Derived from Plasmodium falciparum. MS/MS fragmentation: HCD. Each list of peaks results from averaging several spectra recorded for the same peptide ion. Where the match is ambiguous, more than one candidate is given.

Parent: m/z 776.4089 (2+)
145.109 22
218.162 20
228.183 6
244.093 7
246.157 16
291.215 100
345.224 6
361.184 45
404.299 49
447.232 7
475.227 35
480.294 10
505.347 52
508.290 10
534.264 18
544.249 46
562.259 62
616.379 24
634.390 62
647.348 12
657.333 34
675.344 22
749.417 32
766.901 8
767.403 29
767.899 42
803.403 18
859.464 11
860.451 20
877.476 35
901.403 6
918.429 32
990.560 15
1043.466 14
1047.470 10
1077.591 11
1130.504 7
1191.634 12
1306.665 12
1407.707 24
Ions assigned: 291.22 [y1 +K[iTRAQ4plex]], 404.30 [y2 +L], 505.35 [y3 +T], 634.39 [y4 +E], 749.42 [y5 +D], 877.48 [y6 +Q], 990.56 [y7 +I], 1077.59 [y8 +S], 1191.63 [y9 +N], 1306.67 [y10 +D], 246.16 [b1 +[iTRAQ4plex]-T], 361.18 [b2 +D], 475.23 [b3 +N], 562.26 [b4 +S], 675.34 [b5 +I], 803.40 [b6 +Q], 918.43 [b7 +D], 1047.47 [b8 +E], 616.38 [y4-H2O], 859.46 [y6-H2O], 860.45 [y6-NH3], 544.25 [b4-H2O], 657.33 [b5-H2O], 901.40 [b7-NH3], 1130.50 [b9-H2O], 218.16 [a1], 447.23 [a3], 534.26 [a4], 647.35 [a5], 767.40 [parent-H2O++], 767.90 [parent-NH3++], 244.09 [int(QD)], 145.11 [cleaved tag]
Best match: [iTRAQ4plex]-TDNSIQDETLK[iTRAQ4plex]
Assignment confidence: 0.99
Next best: nothing close
Molecular formula: C59[13C]6H110N16[15N]2O25
Monoisotopic mass: 1550.8032 Da
Cleavages seen: 10 of 10